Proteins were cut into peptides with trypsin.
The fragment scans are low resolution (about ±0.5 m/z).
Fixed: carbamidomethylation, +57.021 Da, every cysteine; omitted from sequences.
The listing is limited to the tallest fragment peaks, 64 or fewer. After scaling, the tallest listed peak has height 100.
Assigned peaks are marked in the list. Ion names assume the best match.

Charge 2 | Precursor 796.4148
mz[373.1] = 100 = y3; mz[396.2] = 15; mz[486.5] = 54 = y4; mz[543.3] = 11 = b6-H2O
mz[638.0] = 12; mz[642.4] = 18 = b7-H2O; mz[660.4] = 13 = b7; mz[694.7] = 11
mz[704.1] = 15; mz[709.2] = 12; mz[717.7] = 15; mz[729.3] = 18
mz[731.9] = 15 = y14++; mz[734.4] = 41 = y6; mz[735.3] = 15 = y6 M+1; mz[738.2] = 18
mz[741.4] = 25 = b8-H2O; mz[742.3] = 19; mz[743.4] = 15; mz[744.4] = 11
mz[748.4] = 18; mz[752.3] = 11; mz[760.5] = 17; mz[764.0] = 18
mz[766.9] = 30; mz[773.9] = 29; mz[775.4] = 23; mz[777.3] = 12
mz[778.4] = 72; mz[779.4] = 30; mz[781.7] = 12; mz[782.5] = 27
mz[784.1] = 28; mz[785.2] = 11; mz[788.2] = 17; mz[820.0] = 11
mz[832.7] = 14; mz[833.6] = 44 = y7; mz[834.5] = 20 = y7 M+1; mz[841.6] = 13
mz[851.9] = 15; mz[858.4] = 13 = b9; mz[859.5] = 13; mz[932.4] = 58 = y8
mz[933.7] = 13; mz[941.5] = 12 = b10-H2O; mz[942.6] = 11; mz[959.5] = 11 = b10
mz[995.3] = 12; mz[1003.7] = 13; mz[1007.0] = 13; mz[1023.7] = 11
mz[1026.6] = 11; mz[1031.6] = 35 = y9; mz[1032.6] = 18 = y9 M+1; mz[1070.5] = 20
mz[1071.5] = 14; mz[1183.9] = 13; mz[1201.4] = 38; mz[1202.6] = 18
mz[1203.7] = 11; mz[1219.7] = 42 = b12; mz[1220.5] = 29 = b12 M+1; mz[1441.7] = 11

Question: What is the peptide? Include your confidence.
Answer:
- ESGGTEVVVTFIPEK, 99%